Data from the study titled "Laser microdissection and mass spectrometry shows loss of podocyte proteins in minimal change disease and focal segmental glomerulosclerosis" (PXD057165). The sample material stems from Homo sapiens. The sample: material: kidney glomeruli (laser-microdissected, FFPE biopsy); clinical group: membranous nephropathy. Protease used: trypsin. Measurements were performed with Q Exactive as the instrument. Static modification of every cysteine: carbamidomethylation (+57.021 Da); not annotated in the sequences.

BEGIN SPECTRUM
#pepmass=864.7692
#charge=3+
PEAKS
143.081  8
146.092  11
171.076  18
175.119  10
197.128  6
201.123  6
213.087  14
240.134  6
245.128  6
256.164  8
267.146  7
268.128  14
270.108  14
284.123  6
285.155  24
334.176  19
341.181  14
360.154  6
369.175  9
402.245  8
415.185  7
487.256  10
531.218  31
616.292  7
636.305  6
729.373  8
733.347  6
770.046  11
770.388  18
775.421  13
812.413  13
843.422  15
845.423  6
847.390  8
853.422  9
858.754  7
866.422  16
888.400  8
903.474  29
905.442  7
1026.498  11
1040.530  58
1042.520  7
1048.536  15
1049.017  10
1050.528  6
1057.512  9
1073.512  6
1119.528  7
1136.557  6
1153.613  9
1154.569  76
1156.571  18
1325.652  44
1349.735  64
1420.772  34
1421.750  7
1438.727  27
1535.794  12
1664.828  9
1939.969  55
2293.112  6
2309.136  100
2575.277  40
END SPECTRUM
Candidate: QK(fo)PDGVFQEDAPVIHQEMIGGLR
Estimated probability: 85%
Modified residues: formylation on K2; Chemical formula: C113H178N32O36S; Calculated mass: 2591.2802 Da; Share of listed intensity explained: 49%; Protein match: Complement C3 (C3, P01024); Position in protein: 1112-1134; Neutral mass: 2591.286 Da
Peak identities:
| m/z | ion |
|---|---|
| 1154.569 | y21 2+ |
| 1349.735 | y12 |
| 1040.530 | y9 |
| 1939.969 | y17 |
| 1420.772 | y13 |
| 903.474 | y8 |
| 285.155 | b2 |
| 1048.536 | y19 2+ |
| 270.108 | internal PDG |
| 213.087 | internal PD |
| 268.128 | b2-NH3 |
| 775.421 | y7 |
| 1535.794 | y14 |
| 770.046 | y21 3+ |
| 175.119 | y1 |
| 1153.613 | y10 |
| 369.175 | internal K(fo)PD |
| 1664.828 | y15 |
| 402.245 | y4 |
| 143.081 | b2 2+ |
| 267.146 | b2-H2O |
| 858.754 | p-H2O 3+ |
| 284.123 | internal DAP |
| 636.305 | b6-NH3 |
| 845.423 | b15 2+ |
| 197.128 | internal PV |